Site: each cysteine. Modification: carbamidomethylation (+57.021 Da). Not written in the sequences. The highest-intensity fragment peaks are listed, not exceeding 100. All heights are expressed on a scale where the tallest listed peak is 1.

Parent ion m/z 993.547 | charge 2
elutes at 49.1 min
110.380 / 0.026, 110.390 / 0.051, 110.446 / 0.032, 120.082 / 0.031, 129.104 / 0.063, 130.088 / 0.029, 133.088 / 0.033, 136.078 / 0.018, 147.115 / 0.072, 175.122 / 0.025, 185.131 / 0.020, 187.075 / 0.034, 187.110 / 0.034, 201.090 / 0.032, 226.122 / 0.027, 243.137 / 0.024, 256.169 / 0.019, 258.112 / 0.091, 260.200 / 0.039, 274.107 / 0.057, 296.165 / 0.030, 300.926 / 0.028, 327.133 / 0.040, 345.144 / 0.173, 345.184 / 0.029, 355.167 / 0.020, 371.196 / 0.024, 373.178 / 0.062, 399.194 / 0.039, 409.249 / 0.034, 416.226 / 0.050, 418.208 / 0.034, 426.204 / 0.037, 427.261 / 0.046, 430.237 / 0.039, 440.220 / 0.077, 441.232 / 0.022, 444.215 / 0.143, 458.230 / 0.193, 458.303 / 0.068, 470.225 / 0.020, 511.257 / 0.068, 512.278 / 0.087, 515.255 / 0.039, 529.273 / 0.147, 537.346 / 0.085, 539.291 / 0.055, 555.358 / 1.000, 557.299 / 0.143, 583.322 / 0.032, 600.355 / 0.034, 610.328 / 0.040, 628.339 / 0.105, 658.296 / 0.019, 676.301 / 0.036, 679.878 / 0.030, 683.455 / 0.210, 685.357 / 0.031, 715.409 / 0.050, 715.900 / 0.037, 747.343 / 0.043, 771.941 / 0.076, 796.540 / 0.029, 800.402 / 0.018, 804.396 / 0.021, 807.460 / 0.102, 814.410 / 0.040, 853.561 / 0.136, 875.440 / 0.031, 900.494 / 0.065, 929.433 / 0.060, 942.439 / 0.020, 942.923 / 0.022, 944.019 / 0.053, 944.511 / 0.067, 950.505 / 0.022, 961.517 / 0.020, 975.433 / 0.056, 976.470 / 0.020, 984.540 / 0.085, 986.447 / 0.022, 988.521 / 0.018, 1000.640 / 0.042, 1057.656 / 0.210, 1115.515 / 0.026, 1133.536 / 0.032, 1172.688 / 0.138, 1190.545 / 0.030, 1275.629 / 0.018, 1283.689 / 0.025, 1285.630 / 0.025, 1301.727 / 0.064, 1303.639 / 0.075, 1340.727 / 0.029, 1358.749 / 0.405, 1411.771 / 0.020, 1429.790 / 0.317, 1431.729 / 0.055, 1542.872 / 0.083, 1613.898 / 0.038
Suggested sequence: VSGEALAGEDGFGIKPPTIK, probability 0.99
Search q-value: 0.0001
Protein: Uridylate kinase (pyrH, A0A2R7ZZS6)
Taxon: Carnobacterium divergens
Measured neutral mass: 1985.079 Da
Ions assigned:
ion	m/z
y1	147.115
y2	260.200
y4	458.303
y5	555.358
y6	683.455
y7	796.540
y8	853.561
y9	1000.640
y10	1057.656
y11	1172.688
y12	1301.727
y13	1358.749
y13^2+	679.878
y14	1429.790
y15	1542.872
y15^2+	771.941
y16	1613.898
y16^2+	807.460
y18^2+	900.494
b2	187.110
b4	373.178
b5	444.215
b6	557.299
b7	628.339
b8	685.357
b9	814.410
b10	929.433
b11	986.447
b12	1133.536
b13	1190.545
b14	1303.639
b15	1431.729
y1-H2O	129.104
y1-NH3	130.088
y5-H2O	537.346
y14-H2O	1411.771
b3-H2O	226.122
b4-H2O	355.167
b5-H2O	426.204
b6-H2O	539.291
b7-H2O	610.328
b12-H2O	1115.515
b14-H2O	1285.630
a4	345.184
prec-H2O^2+	984.540
internal AL	185.131
internal GE	187.075
internal EA	201.090
internal ALA	256.169
internal GEA	258.112
internal SGE	274.107
internal PPT	296.165
internal SGEA	345.144
internal GEAL	371.196
internal PPTI	409.249
immonium F	120.082

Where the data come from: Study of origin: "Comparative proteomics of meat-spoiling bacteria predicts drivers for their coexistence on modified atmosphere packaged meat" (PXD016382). Sample conditions: material: bacterial cells; medium: meat simulation medium; time: exponential growth phase. Digestion was done with trypsin. Instrument and fragmentation method: Q Exactive HF-X, HCD.